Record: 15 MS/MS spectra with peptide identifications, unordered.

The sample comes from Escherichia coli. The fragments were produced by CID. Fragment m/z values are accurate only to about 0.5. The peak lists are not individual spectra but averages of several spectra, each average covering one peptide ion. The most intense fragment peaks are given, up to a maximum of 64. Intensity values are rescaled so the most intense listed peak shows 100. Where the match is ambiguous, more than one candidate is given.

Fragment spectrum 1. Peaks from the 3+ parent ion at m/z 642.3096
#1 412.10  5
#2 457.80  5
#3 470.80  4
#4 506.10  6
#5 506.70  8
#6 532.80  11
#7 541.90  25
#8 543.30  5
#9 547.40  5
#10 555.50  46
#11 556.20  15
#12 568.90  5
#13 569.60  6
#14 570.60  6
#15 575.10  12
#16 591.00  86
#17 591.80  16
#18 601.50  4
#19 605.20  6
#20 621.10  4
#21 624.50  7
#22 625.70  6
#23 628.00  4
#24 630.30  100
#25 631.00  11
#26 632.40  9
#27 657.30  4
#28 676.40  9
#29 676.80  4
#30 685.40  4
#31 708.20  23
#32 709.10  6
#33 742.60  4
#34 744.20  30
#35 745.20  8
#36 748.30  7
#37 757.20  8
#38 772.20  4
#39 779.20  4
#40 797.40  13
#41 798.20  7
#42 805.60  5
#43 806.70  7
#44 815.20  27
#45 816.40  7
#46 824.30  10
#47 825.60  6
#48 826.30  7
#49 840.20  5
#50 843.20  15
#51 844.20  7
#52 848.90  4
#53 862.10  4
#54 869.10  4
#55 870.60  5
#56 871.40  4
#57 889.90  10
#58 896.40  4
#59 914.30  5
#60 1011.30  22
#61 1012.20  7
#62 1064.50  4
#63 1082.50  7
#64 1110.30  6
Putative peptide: IAQVMNDAPAVASTDYMK
Probability: 99%
Modifications: none
Theoretical neutral mass: 1923.9070 Da
Backbone bonds with an ion: 11 of 17
Protein's organism: Escherichia coli
Peak annotations: 412.10 = b4+, 532.80 = y10-H2O++, 541.90 = y10++, 543.30 = b5+, 555.50 = b11++, 556.20 = y4+, 591.00 = b12++, 676.40 = b14-H2O++, 744.20 = y6+, 745.20 = y6+ isotope, 757.20 = y14++, 772.20 = b7+, 806.70 = y15++, 815.20 = y7+, 824.30 = b16++, 843.20 = b8+, 844.20 = b8+ isotope, 889.90 = b17++, 914.30 = y8+, 1011.30 = b10+, 1012.20 = b10+ isotope, 1082.50 = y10+, 1110.30 = b11+

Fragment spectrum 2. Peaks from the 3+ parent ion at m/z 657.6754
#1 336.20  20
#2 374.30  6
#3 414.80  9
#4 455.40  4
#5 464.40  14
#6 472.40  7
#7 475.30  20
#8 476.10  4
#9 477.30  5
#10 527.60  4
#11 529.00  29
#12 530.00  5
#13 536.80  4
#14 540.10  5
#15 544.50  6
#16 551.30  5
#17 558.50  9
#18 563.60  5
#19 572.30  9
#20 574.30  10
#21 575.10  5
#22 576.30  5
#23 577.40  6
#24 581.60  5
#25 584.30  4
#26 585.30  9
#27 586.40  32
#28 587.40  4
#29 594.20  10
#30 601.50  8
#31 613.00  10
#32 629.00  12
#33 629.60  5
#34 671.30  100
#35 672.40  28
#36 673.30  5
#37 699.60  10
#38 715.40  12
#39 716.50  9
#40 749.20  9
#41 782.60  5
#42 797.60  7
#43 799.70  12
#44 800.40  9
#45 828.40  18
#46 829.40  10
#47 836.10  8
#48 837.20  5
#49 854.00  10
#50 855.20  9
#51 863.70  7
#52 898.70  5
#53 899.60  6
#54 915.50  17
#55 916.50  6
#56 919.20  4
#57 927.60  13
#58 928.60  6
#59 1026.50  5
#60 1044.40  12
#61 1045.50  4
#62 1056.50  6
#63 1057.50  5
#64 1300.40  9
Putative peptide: MPHHIVIVEDEPVTQAR
Probability: 99%
Modifications: none
Theoretical neutral mass: 1970.0044 Da
Backbone bonds with an ion: 9 of 16
Protein's organism: Escherichia coli
Peak annotations: 336.20 = y6++, 374.30 = y3+, 414.80 = b7++, 464.40 = b8++, 475.30 = y4+, 476.10 = y4+ isotope, 529.00 = b9++, 572.30 = y10++, 574.30 = y5+, 586.40 = b10++, 629.00 = y11++, 671.30 = y6+, 672.40 = y6+ isotope, 699.60 = b12++, 715.40 = b6+, 749.20 = b13++, 799.70 = b14++, 800.40 = y7+, 828.40 = b7+, 829.40 = b7+ isotope, 915.50 = y8+, 916.50 = y8+ isotope, 927.60 = b8+, 928.60 = b8+ isotope, 1026.50 = y9-H2O+, 1044.40 = y9+, 1045.50 = y9+ isotope, 1056.50 = b9+, 1057.50 = b9+ isotope

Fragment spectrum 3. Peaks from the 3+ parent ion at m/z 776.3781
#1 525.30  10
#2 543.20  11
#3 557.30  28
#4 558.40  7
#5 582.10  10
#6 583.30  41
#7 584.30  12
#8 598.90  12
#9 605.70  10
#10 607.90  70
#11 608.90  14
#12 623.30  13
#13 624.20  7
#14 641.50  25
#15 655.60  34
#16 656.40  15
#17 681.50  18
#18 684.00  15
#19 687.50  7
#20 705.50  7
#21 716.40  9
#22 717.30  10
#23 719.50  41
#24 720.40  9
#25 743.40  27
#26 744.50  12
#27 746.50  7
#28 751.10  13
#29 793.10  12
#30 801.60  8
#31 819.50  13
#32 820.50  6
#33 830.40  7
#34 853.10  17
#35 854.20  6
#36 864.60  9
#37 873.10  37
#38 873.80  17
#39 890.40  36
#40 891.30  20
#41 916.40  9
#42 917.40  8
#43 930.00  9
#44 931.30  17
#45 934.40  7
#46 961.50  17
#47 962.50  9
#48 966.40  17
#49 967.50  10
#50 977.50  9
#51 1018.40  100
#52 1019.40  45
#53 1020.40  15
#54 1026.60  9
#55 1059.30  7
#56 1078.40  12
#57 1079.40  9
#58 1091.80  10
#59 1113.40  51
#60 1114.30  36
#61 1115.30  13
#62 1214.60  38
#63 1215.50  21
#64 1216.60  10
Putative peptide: LDEHQPVFM[Oxidation]PVGAFC[Carbamidomethyl]PPLEK
Probability: 99%
Modifications: oxidation on M9 and carbamidomethylation on C15
Theoretical neutral mass: 2326.1126 Da
Backbone bonds with an ion: 11 of 19
Protein's organism: Escherichia coli
Peak annotations: 557.30 = b9++, 583.30 = y5+, 584.30 = y5+ isotope, 605.70 = b10++, 607.90 = y11++, 623.30 = b5+, 655.60 = b11++, 681.50 = y12++, 684.00 = b12++, 719.50 = b13++, 743.40 = y6+, 744.50 = y6+ isotope, 793.10 = b14++, 819.50 = b7+, 820.50 = b7+ isotope, 853.10 = y15++, 873.10 = b15++, 890.40 = y7+, 891.30 = y7+ isotope, 961.50 = y8+, 962.50 = y8+ isotope, 966.40 = b8+, 967.50 = b8+ isotope, 1018.40 = y9+, 1019.40 = y9+ isotope, 1026.60 = b18++, 1113.40 = b9+, 1114.30 = b9+ isotope, 1214.60 = y11+, 1215.50 = y11+ isotope

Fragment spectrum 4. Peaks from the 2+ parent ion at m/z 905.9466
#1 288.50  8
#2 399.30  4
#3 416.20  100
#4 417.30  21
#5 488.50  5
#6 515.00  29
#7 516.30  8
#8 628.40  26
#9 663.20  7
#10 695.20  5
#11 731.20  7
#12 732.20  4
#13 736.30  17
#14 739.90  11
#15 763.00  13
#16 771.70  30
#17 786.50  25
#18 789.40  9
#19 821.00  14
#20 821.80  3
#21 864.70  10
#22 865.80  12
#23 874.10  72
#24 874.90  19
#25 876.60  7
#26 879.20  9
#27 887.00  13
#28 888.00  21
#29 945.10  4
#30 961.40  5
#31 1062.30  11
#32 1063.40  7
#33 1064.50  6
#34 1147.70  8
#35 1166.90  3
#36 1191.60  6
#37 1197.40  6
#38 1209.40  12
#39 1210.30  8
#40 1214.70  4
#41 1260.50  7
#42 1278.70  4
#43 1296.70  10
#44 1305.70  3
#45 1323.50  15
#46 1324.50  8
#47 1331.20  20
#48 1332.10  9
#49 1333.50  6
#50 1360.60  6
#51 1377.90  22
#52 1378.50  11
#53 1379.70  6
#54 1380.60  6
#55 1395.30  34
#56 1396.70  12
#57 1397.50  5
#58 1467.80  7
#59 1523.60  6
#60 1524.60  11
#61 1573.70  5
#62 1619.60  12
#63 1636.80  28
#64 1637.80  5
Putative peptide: GLVAM[Oxidation]NM[Oxidation]M[Oxidation]EGTLVQIR
Probability: 99%
Modifications: oxidation on M5, oxidation on M7 and oxidation on M8
Theoretical neutral mass: 1809.8787 Da
Backbone bonds with an ion: 10 of 15
Protein's organism: Escherichia coli
Peak annotations: 416.20 = y3+, 417.30 = y3+ isotope, 515.00 = y4+, 628.40 = y5+, 731.20 = b7-H2O+, 771.70 = y13++, 786.50 = y7+, 821.00 = y14++, 879.20 = b8-NH3+, 1062.30 = y9+, 1063.40 = y9+ isotope, 1191.60 = y10-H2O+, 1209.40 = y10+, 1210.30 = y10+ isotope, 1305.70 = y11-H2O+, 1323.50 = y11+, 1324.50 = y11+ isotope, 1378.50 = b13-NH3+, 1379.70 = b13-NH3+ isotope, 1395.30 = b13+, 1524.60 = y13-NH3+, 1619.60 = b15-NH3+, 1636.80 = b15+, 1637.80 = b15+ isotope

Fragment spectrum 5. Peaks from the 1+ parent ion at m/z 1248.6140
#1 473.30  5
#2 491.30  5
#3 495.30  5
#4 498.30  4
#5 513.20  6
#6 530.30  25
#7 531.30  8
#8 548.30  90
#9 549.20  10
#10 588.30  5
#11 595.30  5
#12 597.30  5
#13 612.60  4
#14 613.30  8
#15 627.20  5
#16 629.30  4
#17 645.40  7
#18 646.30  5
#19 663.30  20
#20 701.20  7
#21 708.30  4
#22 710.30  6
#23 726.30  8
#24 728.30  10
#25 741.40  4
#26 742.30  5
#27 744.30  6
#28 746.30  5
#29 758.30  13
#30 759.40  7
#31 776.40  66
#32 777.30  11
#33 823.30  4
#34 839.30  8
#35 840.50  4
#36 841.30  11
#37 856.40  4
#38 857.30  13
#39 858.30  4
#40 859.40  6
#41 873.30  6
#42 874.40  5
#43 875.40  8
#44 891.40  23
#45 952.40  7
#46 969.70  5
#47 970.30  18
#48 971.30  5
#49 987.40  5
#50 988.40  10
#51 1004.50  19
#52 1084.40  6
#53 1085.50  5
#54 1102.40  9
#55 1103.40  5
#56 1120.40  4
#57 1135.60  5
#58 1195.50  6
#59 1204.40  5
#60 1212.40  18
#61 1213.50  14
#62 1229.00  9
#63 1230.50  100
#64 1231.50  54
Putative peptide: IMIDLDGTENK
Probability: 99%
Modifications: none
Theoretical neutral mass: 1247.6068 Da
Backbone bonds with an ion: 7 of 10
Protein's organism: Escherichia coli
Peak annotations: 530.30 = y5-H2O+, 531.30 = y5-H2O+ isotope, 548.30 = y5+, 549.20 = y5+ isotope, 663.30 = y6+, 758.30 = b7+ or y7-H2O+, 776.40 = y7+, 777.30 = y7+ isotope, 841.30 = b8-H2O+, 891.40 = y8+, 988.40 = b9+, 1004.50 = y9+, 1102.40 = b10+, 1103.40 = b10+ isotope, 1230.50 = precursor-H2O+

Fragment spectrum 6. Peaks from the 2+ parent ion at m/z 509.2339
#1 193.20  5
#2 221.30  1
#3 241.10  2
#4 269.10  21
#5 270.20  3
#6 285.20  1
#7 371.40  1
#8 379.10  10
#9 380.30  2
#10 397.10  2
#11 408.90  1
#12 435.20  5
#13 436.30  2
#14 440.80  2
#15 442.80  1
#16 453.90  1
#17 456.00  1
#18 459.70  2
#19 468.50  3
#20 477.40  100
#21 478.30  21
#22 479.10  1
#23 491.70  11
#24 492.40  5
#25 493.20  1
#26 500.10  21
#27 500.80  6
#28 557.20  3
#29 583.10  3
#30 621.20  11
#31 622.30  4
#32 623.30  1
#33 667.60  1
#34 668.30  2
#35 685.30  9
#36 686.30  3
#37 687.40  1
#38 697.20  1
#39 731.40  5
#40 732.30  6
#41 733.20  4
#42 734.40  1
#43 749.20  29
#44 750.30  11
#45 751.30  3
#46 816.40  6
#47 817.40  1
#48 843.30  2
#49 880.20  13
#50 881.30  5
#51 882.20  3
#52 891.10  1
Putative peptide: HMQGELM[Oxidation]R
Probability: 99%
Modifications: oxidation on M7
Theoretical neutral mass: 1016.4532 Da
Backbone bonds with an ion: 4 of 7
Protein's organism: Escherichia coli
Peak annotations: 241.10 = a2+, 269.10 = b2+, 379.10 = b3-H2O+, 380.30 = b3-H2O+ isotope, 397.10 = b3+, 435.20 = y3+, 436.30 = y3+ isotope, 500.10 = precursor-H2O++, 583.10 = b5+, 621.20 = y5+, 622.30 = y5+ isotope, 731.40 = y6-H2O+, 732.30 = y6-NH3+, 733.20 = y6-NH3+ isotope, 749.20 = y6+, 750.30 = y6+ isotope, 880.20 = y7+, 881.30 = y7+ isotope

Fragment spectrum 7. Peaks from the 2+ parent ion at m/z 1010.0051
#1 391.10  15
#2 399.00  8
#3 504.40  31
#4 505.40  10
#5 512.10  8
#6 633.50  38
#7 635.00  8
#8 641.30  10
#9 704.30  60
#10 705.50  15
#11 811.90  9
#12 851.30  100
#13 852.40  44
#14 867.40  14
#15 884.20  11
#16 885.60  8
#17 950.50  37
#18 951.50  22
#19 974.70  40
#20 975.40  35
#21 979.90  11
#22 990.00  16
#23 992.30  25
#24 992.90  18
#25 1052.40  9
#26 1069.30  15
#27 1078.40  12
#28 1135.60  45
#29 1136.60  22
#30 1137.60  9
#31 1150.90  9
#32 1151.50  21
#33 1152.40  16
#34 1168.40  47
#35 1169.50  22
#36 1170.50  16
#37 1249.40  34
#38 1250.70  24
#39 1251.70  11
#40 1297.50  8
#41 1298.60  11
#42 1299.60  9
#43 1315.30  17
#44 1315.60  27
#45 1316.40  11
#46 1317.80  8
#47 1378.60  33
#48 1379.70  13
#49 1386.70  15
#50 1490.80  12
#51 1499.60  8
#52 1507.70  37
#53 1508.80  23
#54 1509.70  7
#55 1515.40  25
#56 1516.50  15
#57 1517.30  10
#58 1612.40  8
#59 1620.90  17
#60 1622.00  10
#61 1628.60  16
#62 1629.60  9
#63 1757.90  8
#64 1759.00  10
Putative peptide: LADVIEENGQVFAELESR
Probability: 99%
Modifications: none
Theoretical neutral mass: 2017.9956 Da
Backbone bonds with an ion: 13 of 17
Protein's organism: Escherichia coli
Peak annotations: 391.10 = y3+, 399.00 = b4+, 504.40 = y4+, 505.40 = y4+ isotope, 512.10 = b5+, 633.50 = y5+, 641.30 = b6+, 704.30 = y6+, 851.30 = y7+, 852.40 = y7+ isotope, 867.40 = b8-NH3+, 884.20 = b8+, 950.50 = y8+, 951.50 = y8+ isotope, 1052.40 = b10-NH3+, 1069.30 = b10+, 1078.40 = y9+, 1135.60 = y10+, 1136.60 = y10+ isotope, 1151.50 = b11-NH3+, 1152.40 = b11-NH3+ isotope, 1168.40 = b11+, 1169.50 = b11+ isotope, 1249.40 = y11+, 1297.50 = b12-H2O+, 1298.60 = b12-NH3+, 1299.60 = b12-NH3+ isotope, 1315.60 = b12+, 1316.40 = b12+ isotope, 1378.60 = y12+, 1379.70 = y12+ isotope, 1386.70 = b13+, 1507.70 = y13+, 1508.80 = y13+ isotope, 1620.90 = y14+, 1622.00 = y14+ isotope, 1628.60 = b15+, 1629.60 = b15+ isotope, 1757.90 = b16+, 1759.00 = b16+ isotope

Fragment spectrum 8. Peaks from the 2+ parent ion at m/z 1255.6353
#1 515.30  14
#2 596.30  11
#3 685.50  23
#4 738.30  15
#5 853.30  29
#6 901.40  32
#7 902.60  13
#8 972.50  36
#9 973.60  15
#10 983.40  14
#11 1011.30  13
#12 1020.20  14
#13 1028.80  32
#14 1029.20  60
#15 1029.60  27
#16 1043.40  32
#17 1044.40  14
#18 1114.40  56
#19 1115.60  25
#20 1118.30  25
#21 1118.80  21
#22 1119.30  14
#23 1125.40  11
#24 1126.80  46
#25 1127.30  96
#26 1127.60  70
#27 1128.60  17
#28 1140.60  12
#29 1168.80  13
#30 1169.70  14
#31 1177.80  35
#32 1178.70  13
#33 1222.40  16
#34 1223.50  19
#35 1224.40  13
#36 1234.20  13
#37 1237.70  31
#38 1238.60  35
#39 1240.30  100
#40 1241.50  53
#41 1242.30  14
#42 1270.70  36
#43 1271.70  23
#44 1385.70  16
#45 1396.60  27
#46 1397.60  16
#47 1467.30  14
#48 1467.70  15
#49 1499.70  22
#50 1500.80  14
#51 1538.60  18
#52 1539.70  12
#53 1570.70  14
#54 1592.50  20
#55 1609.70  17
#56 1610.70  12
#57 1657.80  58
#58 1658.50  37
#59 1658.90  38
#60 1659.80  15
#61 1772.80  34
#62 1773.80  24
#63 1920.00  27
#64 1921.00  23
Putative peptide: GVTPVHFDSANDGVAAASEAVNLLR
Probability: 99%
Modifications: none
Theoretical neutral mass: 2509.2561 Da
Backbone bonds with an ion: 16 of 24
Protein's organism: Escherichia coli
Peak annotations: 515.30 = y4+, 596.30 = y5-H2O+, 685.50 = y6+, 738.30 = b7+, 853.30 = b8+, 901.40 = y8+, 902.60 = y8+ isotope, 972.50 = y9+, 973.60 = y9+ isotope, 983.40 = a10+, 1011.30 = b10+, 1029.20 = y20++, 1043.40 = y10+, 1044.40 = y10+ isotope, 1114.40 = y11+, 1115.60 = y11+ isotope, 1125.40 = b11+, 1127.30 = y22++, 1177.80 = y23++, 1222.40 = b12-H2O+, 1223.50 = b12-NH3+, 1224.40 = b12-NH3+ isotope, 1270.70 = y13+, 1271.70 = y13+ isotope, 1385.70 = y14+, 1396.60 = b14+, 1397.60 = b14+ isotope, 1467.70 = b15+, 1499.70 = y15+, 1500.80 = y15+ isotope, 1538.60 = b16+, 1539.70 = b16+ isotope, 1570.70 = y16+, 1609.70 = b17+, 1610.70 = b17+ isotope, 1657.80 = y17+, 1772.80 = y18+, 1773.80 = y18+ isotope, 1920.00 = y19+, 1921.00 = y19+ isotope

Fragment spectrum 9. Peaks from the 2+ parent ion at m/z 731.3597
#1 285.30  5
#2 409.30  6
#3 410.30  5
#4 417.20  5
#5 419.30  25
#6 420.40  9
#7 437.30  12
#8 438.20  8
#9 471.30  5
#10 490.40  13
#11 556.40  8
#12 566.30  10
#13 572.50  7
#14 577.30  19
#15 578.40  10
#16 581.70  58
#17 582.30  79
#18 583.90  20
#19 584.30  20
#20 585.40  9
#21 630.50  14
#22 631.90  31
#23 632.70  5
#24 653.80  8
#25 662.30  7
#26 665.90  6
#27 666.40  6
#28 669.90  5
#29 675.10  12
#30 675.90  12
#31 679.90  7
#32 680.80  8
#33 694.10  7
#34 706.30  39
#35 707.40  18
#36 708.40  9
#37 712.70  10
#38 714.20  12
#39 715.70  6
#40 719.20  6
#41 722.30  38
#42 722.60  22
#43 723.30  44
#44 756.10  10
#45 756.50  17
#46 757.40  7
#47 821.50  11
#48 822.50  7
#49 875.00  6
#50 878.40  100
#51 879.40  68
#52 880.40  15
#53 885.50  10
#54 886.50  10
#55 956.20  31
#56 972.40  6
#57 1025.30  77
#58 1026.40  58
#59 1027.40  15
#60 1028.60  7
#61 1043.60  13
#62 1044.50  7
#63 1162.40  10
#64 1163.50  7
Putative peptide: LSVHFGDESAPFR
Probability: 99%
Modifications: none
Theoretical neutral mass: 1460.7048 Da
Backbone bonds with an ion: 9 of 12
Protein's organism: Escherichia coli
Peak annotations: 409.30 = a4+, 419.30 = y3+ or b4-H2O+, 437.30 = b4+, 490.40 = y4+, 556.40 = a5+, 566.30 = b5-H2O+, 577.30 = y5+, 581.70 = y10++, 584.30 = b5+, 585.40 = b5+ isotope, 675.10 = y12++, 706.30 = y6+, 707.40 = y6+ isotope, 722.30 = precursor-H2O++, 723.30 = precursor-NH3++, 756.50 = b7+, 757.40 = b7+ isotope, 821.50 = y7+, 822.50 = y7+ isotope, 878.40 = y8+, 879.40 = y8+ isotope, 885.50 = b8+, 972.40 = b9+, 1025.30 = y9+, 1026.40 = y9+ isotope, 1043.60 = b10+, 1044.50 = b10+ isotope, 1162.40 = y10+, 1163.50 = y10+ isotope

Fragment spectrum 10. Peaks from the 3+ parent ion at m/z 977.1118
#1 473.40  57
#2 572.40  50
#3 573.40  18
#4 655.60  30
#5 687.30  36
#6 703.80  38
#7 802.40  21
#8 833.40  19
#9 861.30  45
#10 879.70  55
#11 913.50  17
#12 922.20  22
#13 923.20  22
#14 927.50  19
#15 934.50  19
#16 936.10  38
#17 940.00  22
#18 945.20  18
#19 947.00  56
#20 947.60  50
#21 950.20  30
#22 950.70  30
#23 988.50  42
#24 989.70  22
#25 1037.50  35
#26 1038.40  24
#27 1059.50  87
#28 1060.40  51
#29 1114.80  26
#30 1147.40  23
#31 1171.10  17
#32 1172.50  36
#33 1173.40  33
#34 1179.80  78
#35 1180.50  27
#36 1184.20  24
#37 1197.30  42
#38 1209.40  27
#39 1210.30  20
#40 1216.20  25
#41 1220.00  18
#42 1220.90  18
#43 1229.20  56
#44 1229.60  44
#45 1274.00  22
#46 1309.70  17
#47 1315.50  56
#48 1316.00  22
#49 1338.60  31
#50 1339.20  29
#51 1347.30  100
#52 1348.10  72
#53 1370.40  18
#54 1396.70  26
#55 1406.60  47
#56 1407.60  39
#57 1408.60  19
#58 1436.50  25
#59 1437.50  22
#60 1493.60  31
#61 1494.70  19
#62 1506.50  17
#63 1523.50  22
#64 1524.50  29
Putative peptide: HVFNGM[Oxidation]GYDGDNISPHLAWDDVPAGTK
Probability: 99%
Modifications: oxidation on M6
Theoretical neutral mass: 2928.3137 Da
Backbone bonds with an ion: 17 of 26
Protein's organism: Escherichia coli
Peak annotations: 473.40 = y5+, 572.40 = y6+, 573.40 = y6+ isotope, 655.60 = y12++, 687.30 = y7+, 703.80 = y13++, 802.40 = y8+, 861.30 = y16++, 879.70 = b16++, 922.20 = b8+, 936.10 = b17++, 947.00 = y18++, 988.50 = y9+, 1037.50 = b9+, 1038.40 = b9+ isotope, 1059.50 = y10+, 1060.40 = y10+ isotope, 1114.80 = y21++, 1172.50 = y11+, 1173.40 = y11+ isotope, 1179.80 = b21++, 1209.40 = b11+, 1210.30 = b11+ isotope, 1220.00 = b22-H2O++, 1229.20 = b22++, 1274.00 = y24++, 1309.70 = y12+, 1347.30 = y25++, 1396.70 = y26++, 1406.60 = y13+, 1407.60 = y13+ isotope, 1436.50 = b13+, 1437.50 = b13+ isotope, 1493.60 = y14+, 1494.70 = y14+ isotope, 1523.50 = b14+

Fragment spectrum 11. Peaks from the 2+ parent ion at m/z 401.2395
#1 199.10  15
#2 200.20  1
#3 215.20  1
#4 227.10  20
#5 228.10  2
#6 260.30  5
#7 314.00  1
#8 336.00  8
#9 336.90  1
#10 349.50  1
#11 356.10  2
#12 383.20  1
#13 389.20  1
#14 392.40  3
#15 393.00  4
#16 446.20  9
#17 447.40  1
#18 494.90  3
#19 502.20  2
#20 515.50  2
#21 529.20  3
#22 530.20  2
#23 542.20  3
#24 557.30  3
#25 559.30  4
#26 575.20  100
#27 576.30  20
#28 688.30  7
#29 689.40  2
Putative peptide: LLEGELK
Probability: 99%
Modifications: none
Theoretical neutral mass: 800.4644 Da
Backbone bonds with an ion: 5 of 6
Protein's organism: Escherichia coli
Peak annotations: 199.10 = a2+, 227.10 = b2+, 260.30 = y2+, 356.10 = b3+, 389.20 = y3+, 392.40 = precursor-H2O++, 446.20 = y4+, 447.40 = y4+ isotope, 542.20 = b5+, 557.30 = y5-H2O+, 575.20 = y5+, 576.30 = y5+ isotope, 688.30 = y6+, 689.40 = y6+ isotope

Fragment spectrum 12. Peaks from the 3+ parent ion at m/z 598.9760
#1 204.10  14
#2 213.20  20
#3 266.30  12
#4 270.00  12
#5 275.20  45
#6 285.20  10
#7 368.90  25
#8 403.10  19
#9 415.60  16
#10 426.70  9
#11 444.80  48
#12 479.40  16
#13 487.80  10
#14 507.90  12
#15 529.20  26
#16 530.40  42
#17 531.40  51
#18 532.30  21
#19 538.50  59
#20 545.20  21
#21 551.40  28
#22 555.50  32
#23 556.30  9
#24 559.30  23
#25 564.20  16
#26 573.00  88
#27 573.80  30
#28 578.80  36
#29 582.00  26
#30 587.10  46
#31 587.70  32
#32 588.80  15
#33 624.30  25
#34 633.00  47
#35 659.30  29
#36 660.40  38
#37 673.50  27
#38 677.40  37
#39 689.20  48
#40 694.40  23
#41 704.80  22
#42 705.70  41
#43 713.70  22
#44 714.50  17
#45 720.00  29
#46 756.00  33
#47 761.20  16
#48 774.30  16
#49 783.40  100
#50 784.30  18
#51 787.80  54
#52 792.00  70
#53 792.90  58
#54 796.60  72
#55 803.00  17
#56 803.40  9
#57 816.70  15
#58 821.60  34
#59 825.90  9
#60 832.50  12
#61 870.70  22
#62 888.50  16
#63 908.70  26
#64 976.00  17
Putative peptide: LVGVGFFTSGGNGAQQAGK
Probability: 99%
Modifications: none
Theoretical neutral mass: 1793.9060 Da
Backbone bonds with an ion: 10 of 18
Protein's organism: Escherichia coli
Peak annotations: 204.10 = y2+, 213.20 = b2+, 266.30 = y5++, 275.20 = y3+, 403.10 = y4+, 415.60 = y9++, 487.80 = y11++, 531.40 = y5+, 532.30 = y5+ isotope, 538.50 = y12++, 633.00 = b14++, 659.30 = y7+, 761.20 = b16++, 792.00 = y17++, 796.60 = b17++, 803.40 = b8-H2O+, 821.60 = b8+, 908.70 = b9+

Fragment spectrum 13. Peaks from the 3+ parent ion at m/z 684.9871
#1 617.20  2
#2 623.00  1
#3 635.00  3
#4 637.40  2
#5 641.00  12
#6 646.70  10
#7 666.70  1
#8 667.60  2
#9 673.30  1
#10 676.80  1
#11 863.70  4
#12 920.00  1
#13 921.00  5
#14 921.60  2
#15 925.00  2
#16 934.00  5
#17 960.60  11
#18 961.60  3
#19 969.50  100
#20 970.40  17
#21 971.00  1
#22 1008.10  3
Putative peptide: IVNPEVTDKNHDESSNSAP
Probability: 90%
Modifications: none
Theoretical neutral mass: 2051.9396 Da
Backbone bonds with an ion: 3 of 18
Protein's organism: Escherichia coli
Peak annotations: 646.70 = b18+++, 921.00 = y17++, 925.00 = b17-H2O++, 934.00 = b17++, 960.60 = b18-H2O++, 969.50 = b18++

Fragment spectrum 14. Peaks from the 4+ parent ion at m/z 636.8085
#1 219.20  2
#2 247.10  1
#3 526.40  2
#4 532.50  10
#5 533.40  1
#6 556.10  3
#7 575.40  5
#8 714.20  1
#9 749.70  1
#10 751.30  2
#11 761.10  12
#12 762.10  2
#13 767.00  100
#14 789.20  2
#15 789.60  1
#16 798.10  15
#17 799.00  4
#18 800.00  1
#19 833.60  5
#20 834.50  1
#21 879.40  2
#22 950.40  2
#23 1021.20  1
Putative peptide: M[Oxidation]VPC[Carbamidomethyl]DFIAPAITHNPLSDHHQK
Probability: 90%
Modifications: oxidation on M1 and carbamidomethylation on C4
Theoretical neutral mass: 2543.2049 Da
Backbone bonds with an ion: 4 of 21
Protein's organism: Escherichia coli
Peak annotations: 219.20 = a2+, 532.50 = y14+++, 556.10 = y15+++, 751.30 = y6+, 761.10 = y20-H2O+++ or y20-NH3+++, 767.00 = y20+++, 798.10 = y14++, 833.60 = y15++, 879.40 = b7+

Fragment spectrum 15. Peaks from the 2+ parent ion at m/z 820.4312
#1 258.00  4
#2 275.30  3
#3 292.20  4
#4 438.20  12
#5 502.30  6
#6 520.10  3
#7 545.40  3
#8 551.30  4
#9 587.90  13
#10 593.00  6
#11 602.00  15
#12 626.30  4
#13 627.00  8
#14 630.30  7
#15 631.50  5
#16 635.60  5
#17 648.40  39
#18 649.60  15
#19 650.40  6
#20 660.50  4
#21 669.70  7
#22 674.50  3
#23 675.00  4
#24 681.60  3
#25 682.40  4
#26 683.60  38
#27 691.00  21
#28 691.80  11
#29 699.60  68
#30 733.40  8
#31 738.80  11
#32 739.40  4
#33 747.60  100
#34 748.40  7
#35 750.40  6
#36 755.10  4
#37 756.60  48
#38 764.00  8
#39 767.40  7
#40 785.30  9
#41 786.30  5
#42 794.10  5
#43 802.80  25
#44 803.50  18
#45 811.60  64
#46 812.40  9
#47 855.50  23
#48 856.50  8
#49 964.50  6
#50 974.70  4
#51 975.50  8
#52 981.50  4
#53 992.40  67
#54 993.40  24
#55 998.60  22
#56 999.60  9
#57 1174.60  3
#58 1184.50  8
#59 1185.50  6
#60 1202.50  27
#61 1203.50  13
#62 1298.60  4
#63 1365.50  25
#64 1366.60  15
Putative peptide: IEVNGEGRHPLYQK
Probability: 99%
Modifications: none
Theoretical neutral mass: 1638.8478 Da
Backbone bonds with an ion: 10 of 13
Protein's organism: Escherichia coli
Peak annotations: 275.30 = y2+, 438.20 = y3+ or b4-H2O+, 551.30 = y4+, 602.00 = b11++, 630.30 = y5-H2O+, 648.40 = y5+, 649.60 = y5+ isotope, 682.40 = b7-NH3+, 683.60 = b12++, 699.60 = y12++, 747.60 = b13++, 764.00 = y13++, 767.40 = y6-H2O+, 785.30 = y6+, 786.30 = y6+ isotope, 811.60 = precursor-H2O++, 855.50 = b8+, 856.50 = b8+ isotope, 964.50 = a9+, 975.50 = b9-NH3+, 981.50 = y8-NH3+, 992.40 = b9+, 993.40 = b9+ isotope, 998.60 = y8+, 999.60 = y8+ isotope, 1174.60 = a11+, 1202.50 = b11+, 1203.50 = b11+ isotope, 1298.60 = y11+, 1365.50 = b12+, 1366.60 = b12+ isotope